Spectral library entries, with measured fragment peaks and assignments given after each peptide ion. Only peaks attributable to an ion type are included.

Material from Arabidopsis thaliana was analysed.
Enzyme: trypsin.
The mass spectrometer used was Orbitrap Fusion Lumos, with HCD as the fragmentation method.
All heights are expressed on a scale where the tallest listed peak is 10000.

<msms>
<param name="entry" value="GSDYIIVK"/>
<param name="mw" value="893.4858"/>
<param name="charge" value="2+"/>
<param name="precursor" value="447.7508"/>
<mz_values>117.065 127.050 129.102 130.086 136.075 145.060 147.112 228.171 242.077 246.181 260.088 359.266 390.240 392.182 438.741 472.350 505.266 518.226 635.414 750.442</mz_values>
<intensity_values>6398 2763 8316 4623 7958 5949 10000 901 3298 7971 1402 5718 1120 6434 1378 4454 2640 877 5202 7237</intensity_values>
<label>"a2" "b2-H2O" "y1-H2O" "y1-NH3" "immonium Y" "b2" "y1" "y2-H2O" "b3-H2O" "y2" "b3" "y3" "int(YII)" "int(DYI)" "precursor-H2O^2+" "y4" "int(DYII)" "b5-H2O" "y5" "y6"</label>
</msms>
Estimated probability: 0.99

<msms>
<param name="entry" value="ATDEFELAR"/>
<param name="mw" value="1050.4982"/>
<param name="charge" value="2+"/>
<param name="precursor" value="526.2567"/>
<mz_values>102.055 120.081 145.097 155.082 173.092 175.119 246.157 270.109 288.120 346.126 359.241 488.284 618.327 635.353 746.387 764.396 877.398 879.423 980.476</mz_values>
<intensity_values>775 2913 3789 1399 3282 2520 1138 1494 777 1434 2172 3285 941 6473 984 4082 1106 10000 731</intensity_values>
<label>"immonium E" "immonium F" "a2" "b2-H2O" "b2" "y1" "y2" "b3-H2O" "b3" "int(TDE)" "y3" "y4" "y5-NH3" "y5" "y6-H2O" "y6" "b8" "y7" "y8"</label>
</msms>
Estimated probability: 0.99

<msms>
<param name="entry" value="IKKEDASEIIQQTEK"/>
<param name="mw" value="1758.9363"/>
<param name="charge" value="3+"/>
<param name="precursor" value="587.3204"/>
<mz_values>147.112 189.086 217.081 242.149 242.185 257.125 258.144 276.155 308.158 373.168 373.705 377.199 442.229 444.207 451.234 487.249 488.236 498.770 501.268 505.260 507.776 596.335 614.344 615.310 616.295 633.320 685.382 746.403 759.885 760.386 772.418 815.422 823.930 859.485 883.449 901.461 970.524 988.529 996.534 1014.544</mz_values>
<intensity_values>1944 567 783 867 670 509 770 702 392 399 910 2889 658 416 2584 991 1697 545 608 2782 1633 383 646 1840 4621 6693 975 10000 485 761 806 636 663 3534 1400 5981 374 922 555 2831</intensity_values>
<label>"y1" "int(SE-CO)" "int(SE)" "int(IQ)" "b2" "int(QQ)" "y2-H2O" "y2" "y5-H2O^2+" "int(KED)" "y6^2+" "y3" "b8-H2O^2+" "int(KEDA)" "b8^2+" "y4-H2O" "y4-NH3" "b9-H2O^2+" "int(KKED)" "y4" "b9^2+" "b5-H2O" "b5" "y5-H2O" "y5-NH3" "y5" "b6" "y6" "y13^2+" "y13^2+ M+1" "b7" "y14-NH3^2+" "y14^2+" "y7" "b8-H2O" "b8" "y8-H2O" "y8" "b9-H2O" "b9"</label>
</msms>
Estimated probability: 0.99